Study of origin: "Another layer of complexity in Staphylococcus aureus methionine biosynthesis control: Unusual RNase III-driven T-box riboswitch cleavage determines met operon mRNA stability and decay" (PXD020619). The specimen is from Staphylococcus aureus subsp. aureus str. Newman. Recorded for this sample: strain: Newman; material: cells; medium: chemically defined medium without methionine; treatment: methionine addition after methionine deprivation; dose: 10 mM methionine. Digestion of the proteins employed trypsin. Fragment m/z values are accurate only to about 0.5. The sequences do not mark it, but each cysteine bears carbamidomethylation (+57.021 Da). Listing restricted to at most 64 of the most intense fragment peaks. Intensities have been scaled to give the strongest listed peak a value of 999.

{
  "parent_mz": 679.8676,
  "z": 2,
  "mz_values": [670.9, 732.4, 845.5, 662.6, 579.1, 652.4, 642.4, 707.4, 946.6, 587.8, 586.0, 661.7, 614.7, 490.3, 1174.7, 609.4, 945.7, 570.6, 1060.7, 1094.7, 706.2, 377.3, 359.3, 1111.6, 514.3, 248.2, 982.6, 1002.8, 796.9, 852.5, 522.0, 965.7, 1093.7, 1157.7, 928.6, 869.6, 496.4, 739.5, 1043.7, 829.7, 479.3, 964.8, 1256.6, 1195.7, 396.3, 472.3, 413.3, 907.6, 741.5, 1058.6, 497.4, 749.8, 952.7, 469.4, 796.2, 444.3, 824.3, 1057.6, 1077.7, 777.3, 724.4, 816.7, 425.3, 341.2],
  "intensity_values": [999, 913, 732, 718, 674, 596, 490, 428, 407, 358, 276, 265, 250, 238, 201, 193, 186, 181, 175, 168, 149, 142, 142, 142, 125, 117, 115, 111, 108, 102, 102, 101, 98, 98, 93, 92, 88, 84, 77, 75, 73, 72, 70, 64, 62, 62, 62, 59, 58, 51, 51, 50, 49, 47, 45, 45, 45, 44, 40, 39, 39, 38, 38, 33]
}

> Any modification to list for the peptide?
No, nothing to report.

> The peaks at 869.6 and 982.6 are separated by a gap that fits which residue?
Here the gap is 113.0, a match for leucine or isoleucine (L/I) with its residue mass of 113.1.

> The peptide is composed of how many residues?
It contains 12 residues.

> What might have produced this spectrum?
IANNTINQLETK (confidence 99%)

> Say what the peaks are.
248.2 y2; 359.3 y3-H2O; 377.3 y3; 396.3 b4-NH3; 413.3 b4; 472.3 y4-H2O; 490.3 y4; 496.4 b5-H2O; 514.3 b5; 522.0 y9-H2O^2; 579.1 y10-H2O^2; 587.8 y10^2; 609.4 b6-H2O; 670.9 parent-H2O^2; 724.4 b7-NH3; 732.4 y6; 741.5 b7; 845.5 y7; 852.5 b8-NH3; 869.6 b8; 928.6 y8-H2O; 946.6 y8; 982.6 b9; 1043.7 y9-NH3; 1060.7 y9; 1093.7 b10-H2O; 1094.7 b10-NH3; 1111.6 b10; 1157.7 y10-NH3; 1174.7 y10; 1195.7 b11-NH3

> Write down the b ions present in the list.
b4, b5, b7, b8, b9 and b10.

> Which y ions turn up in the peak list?
y2, y3, y4, y6, y7, y8, y9 and y10.